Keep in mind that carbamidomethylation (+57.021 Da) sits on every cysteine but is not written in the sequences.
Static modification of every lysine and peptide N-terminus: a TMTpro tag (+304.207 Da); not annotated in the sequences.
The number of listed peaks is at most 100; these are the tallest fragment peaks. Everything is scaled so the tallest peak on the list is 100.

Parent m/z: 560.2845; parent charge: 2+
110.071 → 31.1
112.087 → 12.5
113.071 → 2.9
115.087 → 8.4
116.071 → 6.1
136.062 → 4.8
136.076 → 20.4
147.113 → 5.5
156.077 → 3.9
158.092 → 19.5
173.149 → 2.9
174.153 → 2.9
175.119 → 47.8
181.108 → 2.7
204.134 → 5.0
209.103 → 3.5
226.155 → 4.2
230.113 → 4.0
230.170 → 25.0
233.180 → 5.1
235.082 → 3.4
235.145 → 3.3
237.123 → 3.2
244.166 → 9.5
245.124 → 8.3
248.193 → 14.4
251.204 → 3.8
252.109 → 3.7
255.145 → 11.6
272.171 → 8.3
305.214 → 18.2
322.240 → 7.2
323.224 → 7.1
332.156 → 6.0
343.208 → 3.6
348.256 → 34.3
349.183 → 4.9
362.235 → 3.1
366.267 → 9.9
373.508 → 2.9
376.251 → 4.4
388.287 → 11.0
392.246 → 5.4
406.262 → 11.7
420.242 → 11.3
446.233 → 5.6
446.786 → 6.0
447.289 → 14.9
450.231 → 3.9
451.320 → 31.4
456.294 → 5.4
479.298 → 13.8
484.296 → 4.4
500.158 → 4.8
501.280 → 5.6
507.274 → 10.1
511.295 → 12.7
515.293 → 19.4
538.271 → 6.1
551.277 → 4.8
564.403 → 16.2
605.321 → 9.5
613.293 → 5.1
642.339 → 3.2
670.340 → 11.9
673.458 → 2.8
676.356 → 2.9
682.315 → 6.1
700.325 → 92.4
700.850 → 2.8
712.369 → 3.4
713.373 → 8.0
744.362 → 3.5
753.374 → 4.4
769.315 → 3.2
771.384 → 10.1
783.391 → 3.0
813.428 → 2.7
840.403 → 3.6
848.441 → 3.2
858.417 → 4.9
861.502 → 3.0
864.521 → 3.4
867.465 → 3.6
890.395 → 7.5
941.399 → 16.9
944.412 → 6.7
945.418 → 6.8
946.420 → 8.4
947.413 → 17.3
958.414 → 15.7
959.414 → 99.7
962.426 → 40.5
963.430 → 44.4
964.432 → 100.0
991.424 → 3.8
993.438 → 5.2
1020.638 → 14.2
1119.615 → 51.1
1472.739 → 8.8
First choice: DSYTSSR
P(correct): 99%
Formula: C40[13C]7H75N11[15N]2O18 | Explained intensity: 25% | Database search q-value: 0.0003 | Precursor neutral mass: 1118.554 Da
Assignments: 112.087 immonium R-NH3, 136.076 immonium Y, 158.092 y1-NH3, 175.119 y1, 245.124 y2-NH3, 305.214 whole tag, 332.156 y3-NH3, 349.183 y3, 392.246 a1, 420.242 b1, 450.231 y4, 507.274 b2, 551.277 prec-H2O++, 613.293 y5, 642.339 a3, 670.340 b3, 682.315 y6-H2O, 700.325 y6, 753.374 b4-H2O, 771.384 b4, 840.403 b5-H2O, 858.417 b5
Likely also present: AGGDATAPR (2+, m/z 560.31): 272.171 y2, 343.208 y3, 515.293 y5, 605.321 b4, 676.356 b5, 744.362 y8, 848.441 b7

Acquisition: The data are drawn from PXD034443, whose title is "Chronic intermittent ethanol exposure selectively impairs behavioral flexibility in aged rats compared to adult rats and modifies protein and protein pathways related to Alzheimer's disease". Origin (species): Rattus norvegicus. Recorded for this sample: material: hippocampus; time: aged (70 weeks old at start); extract: phosphopeptide enrichment; tmt mix: ethanol gavage and water gavage rats; fraction: 5. The digesting enzyme was trypsin. The instrument was Q Exactive HF.